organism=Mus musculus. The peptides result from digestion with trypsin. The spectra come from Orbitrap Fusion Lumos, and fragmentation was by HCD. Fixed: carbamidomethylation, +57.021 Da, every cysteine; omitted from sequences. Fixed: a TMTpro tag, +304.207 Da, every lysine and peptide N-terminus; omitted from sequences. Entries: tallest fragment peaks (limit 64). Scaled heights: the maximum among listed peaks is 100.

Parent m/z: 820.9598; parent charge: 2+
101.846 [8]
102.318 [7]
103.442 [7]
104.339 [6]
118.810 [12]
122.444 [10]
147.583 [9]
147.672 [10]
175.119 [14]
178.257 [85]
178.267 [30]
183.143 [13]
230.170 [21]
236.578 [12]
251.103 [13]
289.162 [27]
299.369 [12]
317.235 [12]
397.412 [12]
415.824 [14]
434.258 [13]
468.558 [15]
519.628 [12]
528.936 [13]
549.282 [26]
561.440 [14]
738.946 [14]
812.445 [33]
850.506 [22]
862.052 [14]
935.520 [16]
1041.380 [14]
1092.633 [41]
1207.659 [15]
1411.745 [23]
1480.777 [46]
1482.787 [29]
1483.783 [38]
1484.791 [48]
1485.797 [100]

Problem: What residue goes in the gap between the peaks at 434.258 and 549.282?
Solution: Spacing 115.024 -> aspartate (D), residue mass 115.027.

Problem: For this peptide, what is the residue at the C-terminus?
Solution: Arginine (R)

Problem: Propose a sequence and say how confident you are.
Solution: EDIEKENR
Certainty: 95%
Other candidates: nothing close

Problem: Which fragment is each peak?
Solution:
  175.119 y1
  289.162 y2
  850.506 y4
  1092.633 y6
  1207.659 y7
  434.258 b1
  549.282 b2
  812.445 p-NH3^2